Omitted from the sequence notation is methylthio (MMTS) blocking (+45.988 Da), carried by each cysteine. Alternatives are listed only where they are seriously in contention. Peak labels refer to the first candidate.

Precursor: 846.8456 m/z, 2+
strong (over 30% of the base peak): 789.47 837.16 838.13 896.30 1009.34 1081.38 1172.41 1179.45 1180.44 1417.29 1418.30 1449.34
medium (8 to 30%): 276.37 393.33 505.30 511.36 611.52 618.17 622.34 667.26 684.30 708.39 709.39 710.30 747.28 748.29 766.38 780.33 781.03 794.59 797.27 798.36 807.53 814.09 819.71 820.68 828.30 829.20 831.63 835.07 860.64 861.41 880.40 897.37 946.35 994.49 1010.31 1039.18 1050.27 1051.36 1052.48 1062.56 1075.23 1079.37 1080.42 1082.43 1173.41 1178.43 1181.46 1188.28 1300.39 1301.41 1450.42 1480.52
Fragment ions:
- 618.17: y(5)
- 747.28: y(6) +E
- 896.30: y(7) +C
- 1009.34: y(8) +L
- 1172.41: y(9) +Y
- 1300.39: y(10) +Q
- 1449.34: y(11) +C
- 789.47: y(12)++ +K
- 684.30: b(5)
- 797.27: b(6) +L
- 946.35: b(7) +C
- 1075.23: b(8) +E
- 1188.28: b(9) +L
- 1417.29: b(11) +ND
- 505.30: y(8)++ or y(4)
- 838.13: p-H2O++
- 748.29: y(6) 13C
- 798.36: b(6) 13C
- 897.37: y(7) 13C
- 1010.31: y(8) 13C
- 1173.41: y(9) 13C
- 1301.41: y(10) 13C
- 1418.30: b(11) 13C
- 1450.42: y(11) 13C
Sequence: DKCQYLCELNDTR (very high)
Modifications: only the fixed ones
Chemical formula: C67H109N19O24S4
Theoretical neutral mass: 1691.6776 Da
Explained intensity: 56%

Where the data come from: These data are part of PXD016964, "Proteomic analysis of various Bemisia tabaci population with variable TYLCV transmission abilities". The sample analysed here came from Bemisia tabaci. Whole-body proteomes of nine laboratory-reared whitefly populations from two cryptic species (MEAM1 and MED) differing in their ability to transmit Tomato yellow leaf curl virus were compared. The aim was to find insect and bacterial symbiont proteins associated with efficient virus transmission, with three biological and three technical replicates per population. Conditions of this sample: material: whole adult insects; medium: cotton seedlings. The enzyme used for digestion was trypsin. MS used: LTQ Orbitrap Velos. MS2 resolution: low (0.5 m/z tolerance).